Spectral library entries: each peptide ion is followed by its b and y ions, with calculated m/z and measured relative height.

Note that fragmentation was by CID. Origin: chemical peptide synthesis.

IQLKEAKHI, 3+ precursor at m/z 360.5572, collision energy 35
132.102	5	y1
199.132	1	y3²⁺
234.650	39	y4²⁺
242.150	20	b2
242.168	20	b4²⁺
269.161	8	y2
299.171	1	y5²⁺
306.689	2	b5²⁺
342.208	1	b6²⁺
355.234	1	b3
363.219	2	y6²⁺
397.256	3	y3
406.255	1	b7²⁺
419.761	100	y7²⁺
468.293	3	y4
474.785	32	b8²⁺
483.790	82	y8²⁺
597.336	5	y5
612.372	10	b5
683.409	1	b6
725.430	2	y6
811.504	2	b7
838.515	1	y7

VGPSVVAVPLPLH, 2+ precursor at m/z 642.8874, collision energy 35
254.150	1	b3
269.161	1	y2
338.213	1	y6²⁺
341.182	2	b4
366.214	15	y3
423.266	4	y8²⁺
440.250	18	b5
479.298	2	y4
539.319	17	b6
564.842	39	y11²⁺
576.350	100	y5
593.353	8	y12²⁺
610.356	23	b7
675.419	35	y6
709.424	50	b8
746.456	47	y7
806.477	1	b9
845.524	78	y8
919.561	11	b10
944.593	5	y9
1016.614	1	b11
1031.625	1	y10
1128.678	1	y11
1129.698	5	b12
1185.699	1	y12

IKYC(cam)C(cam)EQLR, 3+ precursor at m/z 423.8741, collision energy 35
144.605	1	y2²⁺
175.119	4	y1
203.128	1	b3²⁺
208.634	1	y3²⁺
242.186	11	b2
273.156	1	y4²⁺
283.144	2	b4²⁺
288.203	12	y2
353.171	10	y5²⁺
363.159	4	b5²⁺
405.250	5	b3
416.262	22	y3
427.680	1	b6²⁺
433.186	4	y6²⁺
491.710	4	b7²⁺
514.718	47	y7²⁺
545.304	11	y4
548.252	3	b8²⁺
565.280	4	b4
578.766	100	y8²⁺
705.335	8	y5
725.311	1	b5
854.354	2	b6
865.365	1	y6
982.412	1	b7
1028.429	1	y7

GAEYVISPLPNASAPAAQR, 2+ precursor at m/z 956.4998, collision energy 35
303.178	1	y2
374.215	3	y3
421.172	3	b4
443.230	1	y9²⁺
445.252	1	y4
520.240	13	b5
542.305	27	y5
548.299	1	y11²⁺
596.825	3	y12²⁺
613.342	8	y6
633.324	19	b6
640.341	5	y13²⁺
696.883	4	y14²⁺
700.374	9	y7
720.356	22	b7
746.418	3	y15²⁺
771.411	4	y8
817.409	3	b8
827.949	3	y16²⁺
885.454	2	y9
892.471	1	y17²⁺
930.493	26	b9
982.506	54	y10
1027.546	1	b10
1095.591	3	y11
1141.589	2	b11
1192.643	100	y12
1212.626	6	b12
1279.675	89	y13
1299.658	6	b13
1370.695	22	b14
1392.759	28	y14
1467.748	1	b15
1491.828	3	y15
1538.785	2	b16
1609.822	3	b17
1654.891	1	y16
1737.881	3	b18

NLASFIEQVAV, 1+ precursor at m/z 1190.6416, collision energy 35
386.203	1	b4
533.272	1	b5
545.293	1	y5
646.356	4	b6
658.377	1	y6
775.398	6	b7
805.445	1	y7
892.477	1	y8
903.457	13	b8
963.515	1	y9
1002.525	100	b9
1073.563	52	b10
1076.599	1	y10

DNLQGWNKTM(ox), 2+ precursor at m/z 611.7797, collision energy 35
230.077	24	b2
267.101	20	y2
343.161	25	b3
348.163	1	y5²⁺
395.196	19	y3
440.703	5	y7²⁺
471.220	17	b4
478.733	2	b8²⁺
497.245	18	y8²⁺
509.239	49	y4
528.241	14	b5
529.257	5	b9²⁺
554.266	14	y9²⁺
695.318	23	y5
714.321	17	b6
752.340	100	y6
828.363	11	b7
880.398	31	y7
956.458	19	b8
993.482	6	y8
1057.506	39	b9
1107.525	1	y9

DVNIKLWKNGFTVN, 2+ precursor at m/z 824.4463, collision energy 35
232.129	1	y2
329.146	50	b3
333.177	4	y3
390.206	2	y7²⁺
435.248	5	b7²⁺
442.230	42	b4
480.245	11	y4
483.246	5	y8²⁺
499.295	5	b8²⁺
537.267	6	y5
556.317	6	b9²⁺
570.325	13	b5
603.835	10	y10²⁺
651.310	25	y6
658.362	10	b11²⁺
660.377	15	y11²⁺
683.409	71	b6
717.399	34	y12²⁺
758.420	100	b13²⁺
766.933	88	y13²⁺
779.405	61	y7
869.488	89	b7
965.484	68	y8
997.583	24	b8
1078.568	56	y9
1111.626	9	b9
1168.647	7	b10
1206.663	33	y10
1315.716	17	b11
1319.747	7	y11
1416.763	5	b12
1433.790	1	y12
1515.832	1	b13
1532.858	1	y13

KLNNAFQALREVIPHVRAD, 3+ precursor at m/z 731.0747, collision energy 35
205.082	1	y2
242.186	1	b2
271.158	3	b5²⁺
299.159	2	y5²⁺
347.685	6	y6²⁺
356.229	2	b3
361.183	2	y3
404.227	1	y7²⁺
444.240	1	b8²⁺
460.251	4	y4
470.272	3	b4
518.283	1	y9²⁺
541.309	5	b5
596.333	5	y10²⁺
597.310	6	y5
643.354	8	b11²⁺
652.875	5	y11²⁺
688.378	16	b6
688.394	16	y12²⁺
692.888	51	b12²⁺
694.363	52	y6
749.430	15	b13²⁺
752.423	7	y13²⁺
797.957	3	b14²⁺
807.447	14	y7
816.436	3	b7
825.957	32	y14²⁺
861.476	25	y15²⁺
866.486	4	b15²⁺
887.473	3	b8
906.516	4	y8
916.021	3	b16²⁺
918.497	36	y16²⁺
975.519	100	y17²⁺
994.071	1	b17²⁺
1000.557	2	b9
1029.590	3	b18²⁺
1032.061	85	y18²⁺
1035.558	4	y9
1156.659	1	b10
1191.659	1	y10
1285.701	1	b11
1375.781	1	y12
1384.770	1	b12
1497.854	1	b13

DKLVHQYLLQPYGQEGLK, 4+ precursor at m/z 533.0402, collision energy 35
159.113	1	y3²⁺
179.110	1	b3²⁺
198.452	1	b5³⁺
223.634	1	y4²⁺
241.138	1	b6³⁺
244.129	1	b2
260.197	1	y2
287.663	1	y5²⁺
295.492	1	b7³⁺
297.174	1	b5²⁺
316.174	2	y6²⁺
317.218	1	y3
333.187	1	b8³⁺
357.213	1	b3
361.203	1	b6²⁺
370.882	3	b9³⁺
413.568	23	b10³⁺
442.735	1	b7²⁺
446.232	88	y8²⁺
446.261	88	y4
456.282	1	b4
499.277	13	b8²⁺
500.273	14	b12³⁺
510.261	3	y9²⁺
519.280	7	b13³⁺
555.819	31	b9²⁺
566.803	1	y10²⁺
574.320	3	y5
591.649	1	y15³⁺
593.341	1	b5
604.981	3	b15³⁺
619.848	100	b10²⁺
623.346	1	y11²⁺
623.988	6	b16³⁺
629.344	3	y16³⁺
631.341	32	y6
661.683	3	b17³⁺
668.375	11	b11²⁺
704.877	1	y12²⁺
749.906	9	b12²⁺
778.417	1	b13²⁺
794.404	3	y7
837.436	1	y14²⁺
842.446	1	b14²⁺
884.462	1	b7
891.457	23	y8
935.478	2	b16²⁺
943.512	1	y16²⁺
997.547	1	b8
1007.560	1	y17²⁺
1019.516	1	y9
1110.631	1	b9
1238.689	1	b10

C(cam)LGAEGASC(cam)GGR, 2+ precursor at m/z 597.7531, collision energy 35
175.119	1	y1
232.140	2	y2
274.122	18	b2
289.162	7	y3
304.134	1	y6²⁺
331.143	21	b3
397.167	2	y8²⁺
402.181	16	b4
432.685	1	y9²⁺
449.193	16	y4
461.196	4	y10²⁺
517.738	2	y11²⁺
531.223	32	b5
536.225	32	y5
607.262	14	y6
659.282	12	b7
664.283	77	y7
746.314	7	b8
793.326	54	y8
864.363	17	y9
906.344	4	b9
921.384	100	y10
963.366	4	b10
1020.387	4	b11
1034.468	1	y11

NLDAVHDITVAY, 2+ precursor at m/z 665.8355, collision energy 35
228.134	1	b2
253.118	32	y2
343.161	1	b3
352.187	3	y3
383.180	1	b7²⁺
414.198	1	b4
453.234	5	y4
490.246	5	b9²⁺
513.267	1	b5
539.780	38	b10²⁺
552.272	9	y10²⁺
566.318	45	y5
575.299	100	b11²⁺
608.814	1	y11²⁺
650.326	2	b6
681.345	1	y6
765.353	1	b7
818.404	2	y7
878.437	14	b8
917.473	1	y8
979.484	12	b9
988.510	1	y9
1078.553	54	b10
1103.537	3	y10
1149.590	10	b11